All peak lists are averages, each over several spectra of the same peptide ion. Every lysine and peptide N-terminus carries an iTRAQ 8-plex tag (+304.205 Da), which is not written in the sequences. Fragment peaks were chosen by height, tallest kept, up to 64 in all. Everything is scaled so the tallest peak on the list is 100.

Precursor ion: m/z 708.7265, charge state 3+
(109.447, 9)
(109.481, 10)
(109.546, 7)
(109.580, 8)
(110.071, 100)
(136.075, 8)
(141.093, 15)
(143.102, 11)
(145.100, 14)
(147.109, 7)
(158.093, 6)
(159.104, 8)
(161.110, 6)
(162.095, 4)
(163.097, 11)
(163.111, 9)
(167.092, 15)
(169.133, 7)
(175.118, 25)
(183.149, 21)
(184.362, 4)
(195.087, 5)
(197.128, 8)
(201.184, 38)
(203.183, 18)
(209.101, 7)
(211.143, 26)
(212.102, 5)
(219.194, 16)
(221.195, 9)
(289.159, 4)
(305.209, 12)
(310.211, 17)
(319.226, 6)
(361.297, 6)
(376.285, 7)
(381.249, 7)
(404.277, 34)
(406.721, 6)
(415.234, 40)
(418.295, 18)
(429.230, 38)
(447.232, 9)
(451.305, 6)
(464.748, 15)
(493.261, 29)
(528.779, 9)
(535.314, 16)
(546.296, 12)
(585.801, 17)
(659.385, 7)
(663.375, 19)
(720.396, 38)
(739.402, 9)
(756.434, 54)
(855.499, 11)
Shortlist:
#1 VMQGHAGANVVPLVASNR (0.99)
Modifications: only the fixed ones | Molecular formula: C84[13C]7H154N29[15N]O26S | Monoisotopic mass: 2123.1576 Da | Protein match: N-carbamoylputrescine amidase (CPA, Q8VYF5) | Location: 203-220 | Taxon: Arabidopsis thaliana | Order taken from the database: A15-S16
Ion assignments: 110.071 = H immonium, 158.093 = y1-NH3, 167.092 = int(GH-CO), 169.133 = int(VP-CO), 175.118 = y1, 183.149 = int(PL-CO), 195.087 = int(GH), 197.128 = int(VP), 209.101 = int(HA), 211.143 = int(PL), 289.159 = y2, 305.209 = intact tag, 310.211 = int(VPL), 376.285 = a1, 381.249 = int(PLVA), 404.277 = b1, 429.230 = b5++, 447.232 = y4, 464.748 = b6++, 493.261 = b7++, 528.779 = b8++, 535.314 = b2, 546.296 = y5, 585.801 = b9++, 659.385 = y6, 663.375 = b3, 720.396 = b4, 739.402 = y7-NH3, 756.434 = y7, 855.499 = y8

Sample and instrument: The origin of the sample is Arabidopsis thaliana. The technique used to fragment the peptides was HCD.